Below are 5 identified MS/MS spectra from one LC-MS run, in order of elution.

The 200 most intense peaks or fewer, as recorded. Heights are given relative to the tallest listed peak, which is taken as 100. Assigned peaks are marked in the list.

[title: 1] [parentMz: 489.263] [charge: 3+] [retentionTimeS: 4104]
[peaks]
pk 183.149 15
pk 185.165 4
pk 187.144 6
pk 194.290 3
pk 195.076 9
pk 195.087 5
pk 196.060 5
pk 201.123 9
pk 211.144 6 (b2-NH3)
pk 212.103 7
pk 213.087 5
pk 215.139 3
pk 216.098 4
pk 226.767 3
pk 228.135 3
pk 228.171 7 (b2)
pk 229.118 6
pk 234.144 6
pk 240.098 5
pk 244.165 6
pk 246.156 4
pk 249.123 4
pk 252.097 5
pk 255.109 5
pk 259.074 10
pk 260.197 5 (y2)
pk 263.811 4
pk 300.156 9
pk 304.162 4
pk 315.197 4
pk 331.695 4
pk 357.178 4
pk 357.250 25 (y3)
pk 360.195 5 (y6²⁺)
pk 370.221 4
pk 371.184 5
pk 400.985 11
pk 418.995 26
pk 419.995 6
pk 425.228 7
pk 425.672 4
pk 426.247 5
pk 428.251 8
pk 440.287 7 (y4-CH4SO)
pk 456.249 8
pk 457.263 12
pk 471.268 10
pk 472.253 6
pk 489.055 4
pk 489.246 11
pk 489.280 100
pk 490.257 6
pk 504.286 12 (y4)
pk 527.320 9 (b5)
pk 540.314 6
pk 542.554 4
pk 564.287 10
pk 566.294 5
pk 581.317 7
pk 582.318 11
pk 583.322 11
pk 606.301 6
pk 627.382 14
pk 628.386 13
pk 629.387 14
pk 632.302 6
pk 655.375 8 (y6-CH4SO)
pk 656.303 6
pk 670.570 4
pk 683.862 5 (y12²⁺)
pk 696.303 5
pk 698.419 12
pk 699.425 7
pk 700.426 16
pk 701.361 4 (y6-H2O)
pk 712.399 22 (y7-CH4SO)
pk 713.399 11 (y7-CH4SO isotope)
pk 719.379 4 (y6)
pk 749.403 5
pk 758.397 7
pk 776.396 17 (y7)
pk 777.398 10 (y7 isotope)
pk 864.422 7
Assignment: VKVEAYGSQM[Oxidation]PLK
Posterior probability: 99%
Intensity explained: 22% | Protein match: Ribosome-recycling factor (frr, Q8KC49)

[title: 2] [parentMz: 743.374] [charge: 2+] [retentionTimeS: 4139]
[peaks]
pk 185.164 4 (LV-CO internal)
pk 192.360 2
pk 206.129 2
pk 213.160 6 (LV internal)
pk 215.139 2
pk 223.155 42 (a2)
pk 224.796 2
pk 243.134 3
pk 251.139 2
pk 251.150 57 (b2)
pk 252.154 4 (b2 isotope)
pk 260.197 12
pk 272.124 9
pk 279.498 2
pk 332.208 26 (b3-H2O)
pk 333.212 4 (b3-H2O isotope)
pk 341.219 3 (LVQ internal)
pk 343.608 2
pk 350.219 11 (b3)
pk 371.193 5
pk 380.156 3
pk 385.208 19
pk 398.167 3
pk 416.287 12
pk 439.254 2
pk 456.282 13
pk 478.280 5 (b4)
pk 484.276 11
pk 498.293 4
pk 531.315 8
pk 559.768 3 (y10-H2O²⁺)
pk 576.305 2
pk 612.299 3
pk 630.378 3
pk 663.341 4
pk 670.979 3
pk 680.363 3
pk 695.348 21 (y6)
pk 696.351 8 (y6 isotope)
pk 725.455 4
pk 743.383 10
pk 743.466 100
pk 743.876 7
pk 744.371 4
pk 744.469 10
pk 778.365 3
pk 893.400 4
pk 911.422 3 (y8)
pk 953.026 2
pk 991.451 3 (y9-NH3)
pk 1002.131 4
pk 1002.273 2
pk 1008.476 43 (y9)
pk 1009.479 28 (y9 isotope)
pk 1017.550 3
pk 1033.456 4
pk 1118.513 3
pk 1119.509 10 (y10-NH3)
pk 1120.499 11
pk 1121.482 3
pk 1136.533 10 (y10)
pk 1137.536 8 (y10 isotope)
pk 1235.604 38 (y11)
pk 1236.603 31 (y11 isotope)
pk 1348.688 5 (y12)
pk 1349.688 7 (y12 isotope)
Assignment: HLVQPTDSNGYVR
Posterior probability: 99%
Intensity explained: 55% | Protein match: HD/PDEase domain-containing protein (CT1906, Q8KB83)

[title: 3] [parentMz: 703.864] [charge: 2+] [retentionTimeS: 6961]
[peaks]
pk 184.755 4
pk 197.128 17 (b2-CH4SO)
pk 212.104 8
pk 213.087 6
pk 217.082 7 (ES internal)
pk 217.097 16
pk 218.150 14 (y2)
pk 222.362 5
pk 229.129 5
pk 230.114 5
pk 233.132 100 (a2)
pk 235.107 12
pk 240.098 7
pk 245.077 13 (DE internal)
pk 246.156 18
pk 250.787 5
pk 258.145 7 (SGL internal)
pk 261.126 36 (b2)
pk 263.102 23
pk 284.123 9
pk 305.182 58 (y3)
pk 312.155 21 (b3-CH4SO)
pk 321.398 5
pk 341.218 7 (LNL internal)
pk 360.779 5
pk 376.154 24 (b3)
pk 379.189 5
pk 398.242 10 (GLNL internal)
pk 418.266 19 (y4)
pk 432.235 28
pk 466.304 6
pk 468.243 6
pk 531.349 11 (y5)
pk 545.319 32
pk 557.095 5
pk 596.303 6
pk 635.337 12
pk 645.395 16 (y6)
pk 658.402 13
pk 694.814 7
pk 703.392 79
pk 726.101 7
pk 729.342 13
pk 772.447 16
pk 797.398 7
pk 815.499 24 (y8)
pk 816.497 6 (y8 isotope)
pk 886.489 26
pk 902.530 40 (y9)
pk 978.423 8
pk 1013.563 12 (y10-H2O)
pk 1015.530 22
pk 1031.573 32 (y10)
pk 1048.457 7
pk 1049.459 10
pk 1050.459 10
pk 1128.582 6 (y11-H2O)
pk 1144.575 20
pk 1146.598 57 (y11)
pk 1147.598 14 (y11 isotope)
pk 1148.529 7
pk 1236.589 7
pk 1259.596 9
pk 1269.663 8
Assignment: M[Oxidation]LDESGLNLISAK
Posterior probability: 99%
Intensity explained: 52% | Protein match: Succinate--CoA ligase [ADP-forming] subunit beta (sucC, Q8KFE7)
Likely also present: FDEENNILWAR, charge 2, m/z 703.84; its peaks: y2 246.156, b2 263.102, y3 432.235, y4 545.319, y5 658.402, y6 772.447, y7 886.489, y8 1015.530, y9 1144.575, y10 1259.596

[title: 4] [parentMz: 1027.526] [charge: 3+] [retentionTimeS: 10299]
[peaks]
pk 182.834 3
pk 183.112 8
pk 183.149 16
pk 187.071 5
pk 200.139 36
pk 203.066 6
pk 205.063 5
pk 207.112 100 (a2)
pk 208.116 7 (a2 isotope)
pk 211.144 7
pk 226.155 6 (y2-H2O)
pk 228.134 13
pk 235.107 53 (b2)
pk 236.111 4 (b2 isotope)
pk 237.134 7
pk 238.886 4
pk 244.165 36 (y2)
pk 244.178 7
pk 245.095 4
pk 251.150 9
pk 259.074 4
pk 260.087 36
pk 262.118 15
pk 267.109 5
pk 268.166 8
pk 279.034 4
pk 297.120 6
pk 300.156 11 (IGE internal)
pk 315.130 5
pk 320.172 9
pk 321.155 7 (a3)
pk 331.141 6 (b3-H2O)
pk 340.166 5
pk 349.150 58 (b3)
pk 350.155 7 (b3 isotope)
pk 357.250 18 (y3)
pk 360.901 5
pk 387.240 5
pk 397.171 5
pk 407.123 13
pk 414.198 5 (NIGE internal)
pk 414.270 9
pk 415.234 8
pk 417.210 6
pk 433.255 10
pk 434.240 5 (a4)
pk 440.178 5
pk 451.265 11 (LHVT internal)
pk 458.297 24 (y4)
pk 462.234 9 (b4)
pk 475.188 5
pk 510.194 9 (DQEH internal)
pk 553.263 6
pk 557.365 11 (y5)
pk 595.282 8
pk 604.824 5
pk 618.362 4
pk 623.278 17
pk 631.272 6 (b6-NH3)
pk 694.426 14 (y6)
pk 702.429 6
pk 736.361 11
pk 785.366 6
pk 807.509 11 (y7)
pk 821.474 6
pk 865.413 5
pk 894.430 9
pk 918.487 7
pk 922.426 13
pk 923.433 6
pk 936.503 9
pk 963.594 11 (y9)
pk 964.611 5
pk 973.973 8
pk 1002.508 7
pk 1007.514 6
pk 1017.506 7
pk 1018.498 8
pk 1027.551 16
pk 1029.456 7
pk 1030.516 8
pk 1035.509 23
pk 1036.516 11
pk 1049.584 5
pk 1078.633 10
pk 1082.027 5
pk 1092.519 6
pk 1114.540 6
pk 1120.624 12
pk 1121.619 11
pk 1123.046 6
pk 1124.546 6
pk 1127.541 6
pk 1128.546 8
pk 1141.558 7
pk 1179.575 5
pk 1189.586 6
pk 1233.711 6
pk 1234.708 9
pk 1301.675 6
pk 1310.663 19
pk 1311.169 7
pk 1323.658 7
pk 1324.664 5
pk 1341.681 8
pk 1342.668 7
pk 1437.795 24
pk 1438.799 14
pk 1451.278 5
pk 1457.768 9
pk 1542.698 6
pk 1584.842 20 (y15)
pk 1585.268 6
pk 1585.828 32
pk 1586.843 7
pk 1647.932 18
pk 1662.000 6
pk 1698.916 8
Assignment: SFNIGEIIDQEHIGATYDNGVLHVTLPK
Posterior probability: 90%
Intensity explained: 35% | Protein match: Heat shock protein, HSP20 family (CT0644, Q8KEP2)

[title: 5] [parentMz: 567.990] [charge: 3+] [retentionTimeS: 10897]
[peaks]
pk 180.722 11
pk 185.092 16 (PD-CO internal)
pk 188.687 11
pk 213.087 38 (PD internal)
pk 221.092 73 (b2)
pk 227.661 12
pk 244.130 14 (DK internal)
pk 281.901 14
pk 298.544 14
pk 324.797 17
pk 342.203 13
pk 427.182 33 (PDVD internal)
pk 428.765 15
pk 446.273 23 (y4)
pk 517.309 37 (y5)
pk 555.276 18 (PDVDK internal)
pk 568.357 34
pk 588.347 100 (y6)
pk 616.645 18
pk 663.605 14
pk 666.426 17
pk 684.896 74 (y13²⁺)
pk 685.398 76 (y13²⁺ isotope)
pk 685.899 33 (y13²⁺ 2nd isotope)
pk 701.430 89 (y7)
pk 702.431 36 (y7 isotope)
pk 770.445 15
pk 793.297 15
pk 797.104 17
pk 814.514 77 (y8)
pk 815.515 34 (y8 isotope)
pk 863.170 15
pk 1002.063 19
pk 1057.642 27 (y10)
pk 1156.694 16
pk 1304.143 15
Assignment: YGLPDVDKLLAALSAR
Posterior probability: 99%
Intensity explained: 73% | Protein match: Uncharacterized protein (CT1409, Q8KCK6)

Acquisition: The sample originates from Chlorobaculum tepidum TLS. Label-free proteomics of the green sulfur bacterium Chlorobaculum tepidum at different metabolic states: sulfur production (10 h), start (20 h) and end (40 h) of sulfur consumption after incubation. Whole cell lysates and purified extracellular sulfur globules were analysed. Proteolysis was carried out with trypsin. How were the ions fragmented? By HCD.